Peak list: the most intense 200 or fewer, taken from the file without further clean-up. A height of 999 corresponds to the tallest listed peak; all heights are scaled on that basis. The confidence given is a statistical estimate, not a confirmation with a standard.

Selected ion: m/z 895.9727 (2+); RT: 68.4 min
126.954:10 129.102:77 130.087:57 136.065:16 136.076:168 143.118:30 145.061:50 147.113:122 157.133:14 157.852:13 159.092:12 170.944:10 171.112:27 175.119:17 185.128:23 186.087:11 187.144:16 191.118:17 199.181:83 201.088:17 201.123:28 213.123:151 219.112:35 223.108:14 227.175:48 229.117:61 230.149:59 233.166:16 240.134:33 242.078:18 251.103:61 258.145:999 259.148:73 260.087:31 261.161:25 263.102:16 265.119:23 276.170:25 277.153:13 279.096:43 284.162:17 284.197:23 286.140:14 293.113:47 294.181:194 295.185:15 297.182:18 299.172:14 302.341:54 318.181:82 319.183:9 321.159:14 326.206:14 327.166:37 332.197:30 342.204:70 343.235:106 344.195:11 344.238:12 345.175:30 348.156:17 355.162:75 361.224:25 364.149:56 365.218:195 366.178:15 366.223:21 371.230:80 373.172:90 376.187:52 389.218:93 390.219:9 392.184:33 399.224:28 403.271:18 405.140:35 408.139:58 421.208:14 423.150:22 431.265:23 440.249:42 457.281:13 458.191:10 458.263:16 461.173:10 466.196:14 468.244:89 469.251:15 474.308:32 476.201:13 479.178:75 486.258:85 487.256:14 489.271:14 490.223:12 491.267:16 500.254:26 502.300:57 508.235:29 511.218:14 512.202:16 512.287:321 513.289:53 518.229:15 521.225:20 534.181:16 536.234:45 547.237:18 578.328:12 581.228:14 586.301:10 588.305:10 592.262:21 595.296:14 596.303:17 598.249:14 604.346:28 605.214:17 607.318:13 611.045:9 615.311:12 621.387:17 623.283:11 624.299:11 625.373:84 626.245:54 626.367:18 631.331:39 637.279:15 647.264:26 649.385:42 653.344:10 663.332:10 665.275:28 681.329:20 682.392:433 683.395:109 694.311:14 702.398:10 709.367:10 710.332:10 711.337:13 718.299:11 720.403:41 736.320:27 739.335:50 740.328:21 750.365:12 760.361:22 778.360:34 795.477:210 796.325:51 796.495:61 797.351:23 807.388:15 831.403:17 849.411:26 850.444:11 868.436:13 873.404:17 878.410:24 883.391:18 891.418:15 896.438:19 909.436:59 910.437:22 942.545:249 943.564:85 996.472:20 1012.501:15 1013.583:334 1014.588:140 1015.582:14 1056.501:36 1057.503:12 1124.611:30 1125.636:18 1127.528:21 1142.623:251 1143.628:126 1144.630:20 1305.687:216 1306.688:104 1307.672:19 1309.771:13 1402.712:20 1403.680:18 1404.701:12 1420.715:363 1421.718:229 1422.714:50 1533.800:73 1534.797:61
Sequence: SGLIDYEAFLGLFAFK
ID confidence: 0.99
Alternative assignments: none
Theoretical neutral mass: 1789.9291 Da | Error: +1.0 ppm | Share of listed intensity explained: 73% | Backbone bonds with an ion: 14 of 15 | From protein: Actin related protein (QR46_1617, A0A132NWD9) | Protein positions: 89-104 | Protein's organism: Giardia duodenalis | Residues the ladder does not order: S1-G2
What each peak is: 147.11 y1, 294.18 y2, 365.22 y3, 512.29 y4, 625.37 y5, 682.39 y6, 795.48 y7, 942.55 y8, 1013.58 y9, 1142.62 y10, 1305.69 y11, 653.34 y11^2, 1420.72 y12, 1533.80 y13, 145.06 b2, 258.15 b3, 371.23 b4, 486.26 b5, 778.36 b7, 996.47 b9, 129.10 y1-H2O, 130.09 y1-NH3, 276.17 y2-H2O, 277.15 y2-NH3, 1124.61 y10-H2O, 1402.71 y12-H2O, 1403.68 y12-NH3, 240.13 b3-H2O, 468.24 b5-H2O, 230.15 a3, 343.24 a4, 458.26 a5, 750.37 a7, 143.12 internal-GL-CO, 171.11 internal-GL, 191.12 internal-AF-CO, 199.18 internal-LI-CO, 201.09 internal-EA, 201.12 internal-ID-CO, 219.11 internal-AF, 227.18 internal-LI, 229.12 internal-ID, 233.17 internal-FL-CO, 251.10 internal-DY-CO, 261.16 internal-FL, 265.12 internal-YE-CO, 279.10 internal-DY, 284.20 internal-GLI, 293.11 internal-YE, 318.18 internal-FLG, 332.20 internal-AFL, 342.20 internal-LID, 348.16 internal-EAF, 364.15 internal-YEA, 366.18 internal-FAF, 389.22 internal-AFLG, 392.18 internal-IDY, 399.22 internal-GLID, 408.14 internal-DYE, 431.27 internal-FLGL, 479.18 internal-DYEA, 511.22 internal-YEAF, 521.23 internal-IDYE, 136.08 immonium Y, 259.15 b3 13C, 295.19 y2 13C, 319.18 internal-FLG 13C, 344.24 a4 13C, 366.22 y3 13C, 390.22 internal-AFLG 13C, 469.25 b5-H2O 13C, 513.29 y4 13C, 683.40 y6 13C, 1014.59 y9 13C, 1143.63 y10 13C, 1144.63 y10 13C2, 1306.69 y11 13C, 1421.72 y12 13C, 1422.71 y12 13C2, 1534.80 y13 13C

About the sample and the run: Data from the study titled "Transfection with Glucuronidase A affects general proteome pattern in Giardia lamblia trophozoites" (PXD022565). The sample originates from Giardia duodenalis assemblage B. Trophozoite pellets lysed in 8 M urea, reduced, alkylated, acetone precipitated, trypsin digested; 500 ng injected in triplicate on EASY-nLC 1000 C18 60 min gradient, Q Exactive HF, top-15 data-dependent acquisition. Sample conditions: strain: WBC6; material: trophozoites; genotype: wild type (untransfected); medium: modified TYI-S-33. Proteins were proteolysed with trypsin. For these measurements the instrument was Q Exactive HF and fragmentation was done by HCD.